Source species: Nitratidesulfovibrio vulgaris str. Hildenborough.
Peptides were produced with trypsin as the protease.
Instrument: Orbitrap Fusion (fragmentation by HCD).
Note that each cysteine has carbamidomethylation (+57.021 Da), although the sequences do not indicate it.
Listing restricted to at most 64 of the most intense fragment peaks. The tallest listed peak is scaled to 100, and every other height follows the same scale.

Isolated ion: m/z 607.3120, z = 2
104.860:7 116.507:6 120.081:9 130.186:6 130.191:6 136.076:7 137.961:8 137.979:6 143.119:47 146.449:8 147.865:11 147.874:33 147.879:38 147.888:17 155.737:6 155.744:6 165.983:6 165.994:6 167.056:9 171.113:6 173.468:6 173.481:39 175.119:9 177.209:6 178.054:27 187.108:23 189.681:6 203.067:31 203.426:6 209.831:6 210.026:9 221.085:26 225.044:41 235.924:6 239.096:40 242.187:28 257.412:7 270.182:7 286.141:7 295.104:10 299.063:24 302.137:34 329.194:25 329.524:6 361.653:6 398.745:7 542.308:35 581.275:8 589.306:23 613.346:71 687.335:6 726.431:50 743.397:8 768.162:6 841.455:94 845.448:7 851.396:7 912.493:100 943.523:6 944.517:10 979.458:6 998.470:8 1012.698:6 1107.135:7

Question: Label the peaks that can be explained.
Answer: 175.119 = y1; 329.194 = y3; 542.308 = y5; 613.346 = y6; 726.431 = y7; 841.455 = y8; 912.493 = y9; 203.067 = b2; 302.137 = b3; 286.141 = int. DVA

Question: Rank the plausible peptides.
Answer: SDVADLANVGPR [confident]

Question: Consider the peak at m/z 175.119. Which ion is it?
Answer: The ion y1 accounts for m/z 175.119: the last residue (R), charge 1+.

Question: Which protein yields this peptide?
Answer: Probable cytosol aminopeptidase (pepA, Q72F03), residues 434 to 445.

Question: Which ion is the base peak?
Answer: That peak, m/z 912.493, is y9: the last 9 residues (ADLANVGPR), charge 1+.